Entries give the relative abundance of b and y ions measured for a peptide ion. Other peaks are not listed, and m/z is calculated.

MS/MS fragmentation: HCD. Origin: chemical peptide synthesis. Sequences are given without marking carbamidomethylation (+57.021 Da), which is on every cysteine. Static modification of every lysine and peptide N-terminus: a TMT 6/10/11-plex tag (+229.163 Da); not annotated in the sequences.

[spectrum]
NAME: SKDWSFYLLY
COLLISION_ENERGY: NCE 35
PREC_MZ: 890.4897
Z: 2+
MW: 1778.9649
182.081, 5 y_1+
295.165, 8 y_2+
317.202, 1 b_1+
531.803, 41 b_5++
605.337, 96 b_6++
686.869, 100 b_7++
743.411, 29 b_8++
789.487, 6 b_3+
799.953, 3 b_9++
975.566, 1 b_4+
1062.598, 3 b_5+
1209.667, 4 b_6+
1372.730, 2 b_7+

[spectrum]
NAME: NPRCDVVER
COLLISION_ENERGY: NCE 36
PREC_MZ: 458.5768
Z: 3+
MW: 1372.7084
175.119, 100 y_1+
299.187, 9 b_3++
304.162, 6 y_2+
344.213, 37 b_1+
379.202, 5 b_4++
403.230, 15 y_3+
436.716, 70 b_5++
486.250, 24 b_6++
502.298, 28 y_4+
515.759, 15 y_8++
535.784, 25 b_7++
600.306, 26 b_8++
617.325, 14 y_5+
777.356, 19 y_6+

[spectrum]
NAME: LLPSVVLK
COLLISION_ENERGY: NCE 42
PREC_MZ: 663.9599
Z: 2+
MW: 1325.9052
343.254, 100 b_1+
344.252, 10 y_4++
376.276, 33 y_1+
456.338, 47 b_2+
489.360, 26 y_2+
553.391, 1 b_3+
588.428, 15 y_3+
640.423, 6 b_4+
687.497, 4 y_4+
739.492, 7 b_5+
774.529, 4 y_5+
838.560, 5 b_6+
871.581, 31 y_6+
951.644, 2 b_7+
984.665, 5 y_7+

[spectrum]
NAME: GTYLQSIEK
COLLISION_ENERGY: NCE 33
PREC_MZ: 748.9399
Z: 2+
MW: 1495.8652
287.192, 28 b_1+
376.276, 100 y_1+
388.239, 44 b_2+
505.318, 62 y_2+
551.303, 68 b_3+
618.402, 37 y_3+
664.387, 73 b_4+
705.434, 93 y_4+
792.445, 84 b_5+
833.493, 64 y_5+
879.477, 54 b_6+
946.577, 45 y_6+
992.561, 34 b_7+
1109.640, 38 y_7+
1121.604, 60 b_8+
1210.688, 13 y_8+

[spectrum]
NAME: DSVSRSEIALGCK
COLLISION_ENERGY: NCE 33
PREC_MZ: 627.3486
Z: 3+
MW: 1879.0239
268.657, 5 y_2++
297.168, 2 y_3++
345.197, 43 b_1+
353.710, 6 y_4++
376.276, 42 y_1+
387.719, 29 b_5++
389.228, 1 y_5++
431.235, 9 b_6++
432.229, 14 b_2+
495.756, 57 b_7++
531.298, 24 b_3+
536.306, 26 y_2+
552.298, 20 b_8++
587.817, 33 b_9++
593.328, 100 y_3+
618.330, 13 b_4+
644.359, 18 b_10++
672.870, 9 b_11++
675.374, 4 y_10++
706.412, 36 y_4+
724.908, 6 y_11++
752.885, 4 b_12++
768.424, 40 y_12++
774.431, 2 b_5+
777.449, 32 y_5+
861.463, 35 b_6+
890.533, 14 y_6+
990.505, 4 b_7+
1019.576, 3 y_7+
1103.589, 3 b_8+
1106.608, 6 y_8+
1174.627, 4 b_9+
1287.711, 4 b_10+
1344.732, 1 b_11+

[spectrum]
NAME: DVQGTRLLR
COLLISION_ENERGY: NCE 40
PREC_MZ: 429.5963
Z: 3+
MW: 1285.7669
175.119, 82 y_1+
279.198, 2 y_4++
288.203, 23 y_2+
329.722, 2 y_5++
345.197, 100 b_1+
358.232, 6 y_6++
401.287, 35 y_3+
422.262, 9 y_7++
443.751, 38 b_6++
444.266, 69 b_2+
471.796, 64 y_8++
500.293, 7 b_7++
556.835, 7 b_8++
572.324, 11 b_3+
629.346, 8 b_4+
715.457, 2 y_6+
730.393, 3 b_5+

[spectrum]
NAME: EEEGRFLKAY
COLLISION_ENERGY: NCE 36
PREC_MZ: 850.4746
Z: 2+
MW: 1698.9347
359.213, 42 b_1+
415.714, 14 b_5++
488.255, 43 b_2+
542.329, 45 y_7++
606.851, 43 y_8++
610.376, 38 y_3+
617.298, 41 b_3+
671.372, 49 y_9++
723.460, 29 y_4+
724.419, 100 b_8++
759.938, 60 b_9++
830.421, 40 b_5+
870.529, 44 y_5+
977.489, 12 b_6+
1026.630, 11 y_6+
1083.651, 53 y_7+
1090.573, 33 b_7+
1212.694, 25 y_8+
1341.736, 36 y_9+

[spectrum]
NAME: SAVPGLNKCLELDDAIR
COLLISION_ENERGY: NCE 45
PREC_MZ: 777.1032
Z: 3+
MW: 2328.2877
175.119, 59 y_1+
288.203, 6 y_2+
317.202, 51 b_1+
359.240, 69 y_3+
388.239, 100 b_2+
474.267, 42 y_4+
487.308, 54 b_3+
584.361, 3 b_4+
589.294, 6 y_5+
613.387, 7 b_8++
641.382, 16 b_5+
693.402, 4 b_9++
702.378, 12 y_6+
731.400, 1 y_10++
749.944, 1 b_10++
754.466, 4 b_6+
814.466, 3 b_11++
831.421, 7 y_7+
868.509, 3 b_7+
922.001, 4 y_14++
928.521, 2 b_13++
944.505, 8 y_8+
986.035, 2 b_14++
1104.535, 7 y_9+
1842.995, 1 y_14+

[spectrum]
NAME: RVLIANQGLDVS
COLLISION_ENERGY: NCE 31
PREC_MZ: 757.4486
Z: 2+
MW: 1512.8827
205.118, 2 y_2+
386.271, 1 b_1+
448.798, 1 b_6++
512.827, 5 b_7++
541.338, 13 b_8++
597.880, 10 b_9++
655.393, 100 b_10++
704.927, 18 b_11++
711.508, 3 b_4+
782.545, 2 b_5+
896.588, 3 b_6+
1024.646, 2 b_7+
1081.668, 3 b_8+
1194.752, 2 b_9+
1309.779, 4 b_10+